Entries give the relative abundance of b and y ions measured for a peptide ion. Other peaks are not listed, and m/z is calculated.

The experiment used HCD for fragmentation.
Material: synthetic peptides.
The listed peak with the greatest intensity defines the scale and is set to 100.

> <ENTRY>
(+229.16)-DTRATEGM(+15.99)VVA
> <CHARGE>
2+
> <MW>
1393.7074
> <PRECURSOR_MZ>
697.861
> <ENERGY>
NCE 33
#Peak m/z	Intensity (%)	annotation
189.12	40	y2
345.20	57	b1
387.72	8	b5++
435.23	4	y4
446.24	3	b2
452.24	45	b6++
480.75	29	b7++
492.25	1	y5
554.27	100	b8++
602.35	5	b3
603.80	57	b9++
653.34	44	b10++
903.47	4	b6
960.49	5	b7
1050.52	7	y10
1107.53	5	b8
1206.60	4	b9

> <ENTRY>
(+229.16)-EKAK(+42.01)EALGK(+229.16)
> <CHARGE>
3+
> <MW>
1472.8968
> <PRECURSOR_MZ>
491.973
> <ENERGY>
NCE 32
#Peak m/z	Intensity (%)	annotation
273.69	6	y3++
364.73	6	b4++
376.28	39	y1
429.25	11	b5++
433.30	100	y2
464.77	9	b6++
487.31	18	b2
546.38	49	y3
558.34	14	b3
617.42	34	y4
728.45	13	b4
746.46	22	y5
857.49	4	b5

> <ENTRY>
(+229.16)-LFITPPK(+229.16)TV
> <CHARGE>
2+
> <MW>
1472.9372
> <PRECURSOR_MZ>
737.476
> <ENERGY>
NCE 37
#Peak m/z	Intensity (%)	annotation
343.25	56	b1
385.75	4	y5++
490.32	57	b2
576.39	7	y3
603.41	39	b3
628.41	11	b7++
673.44	22	y4
678.94	6	b8++
704.45	40	b4
770.50	100	y5
871.55	25	y6
984.63	6	y7
1131.70	11	y8

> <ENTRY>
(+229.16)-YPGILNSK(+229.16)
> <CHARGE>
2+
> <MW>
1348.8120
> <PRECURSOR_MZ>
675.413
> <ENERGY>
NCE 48
#Peak m/z	Intensity (%)	annotation
376.28	39	y1
393.23	100	b1
463.31	46	y2
490.29	7	b2
547.31	35	b3
577.35	46	y3
660.39	13	b4
690.43	26	y4
773.48	3	b5
803.52	5	y5
860.54	9	y6
887.52	2	b6
957.59	21	y7

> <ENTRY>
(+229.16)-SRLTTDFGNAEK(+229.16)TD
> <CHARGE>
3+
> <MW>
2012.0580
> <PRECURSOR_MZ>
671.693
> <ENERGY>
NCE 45
#Peak m/z	Intensity (%)	annotation
134.04	3	y1
235.09	3	y2
237.16	14	b2++
317.20	7	b1
344.22	2	b4++
394.75	6	b5++
452.26	100	b6++
473.30	8	b2
525.79	5	b7++
554.30	13	b8++
592.35	24	y3
611.32	26	b9++
646.84	4	b10++
711.36	5	b11++
721.39	13	y4
788.48	2	b5
792.43	12	y5
903.51	23	b6
906.47	5	y6
963.49	5	y7
1050.58	2	b7
1107.60	5	b8
1110.56	5	y8
1221.64	5	b9
1421.72	2	b11

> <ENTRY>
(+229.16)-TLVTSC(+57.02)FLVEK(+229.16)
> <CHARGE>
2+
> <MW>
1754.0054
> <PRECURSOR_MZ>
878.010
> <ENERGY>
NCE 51
#Peak m/z	Intensity (%)	annotation
331.22	100	b1
376.28	14	y1
444.30	61	b2
505.32	7	y2
543.37	29	b3
604.39	4	y3
644.42	11	b4
717.47	1	y4
731.45	6	b5
891.48	3	b6

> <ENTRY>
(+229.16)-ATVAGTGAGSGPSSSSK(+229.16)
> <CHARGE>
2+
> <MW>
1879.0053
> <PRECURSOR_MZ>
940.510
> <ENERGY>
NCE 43
#Peak m/z	Intensity (%)	annotation
301.21	56	b1
376.28	28	y1
402.26	100	b2
463.31	30	y2
501.32	62	b3
550.34	23	y3
572.36	39	b4
629.38	29	b5
637.37	16	y4
724.40	6	y5
730.43	11	b6
787.45	17	b7
821.46	30	y6
858.49	11	b8
878.48	25	y7
915.51	11	b9
965.51	8	y8
1022.53	19	y9
1093.57	7	y10
1150.59	8	y11
1330.68	7	b14
1379.70	10	y14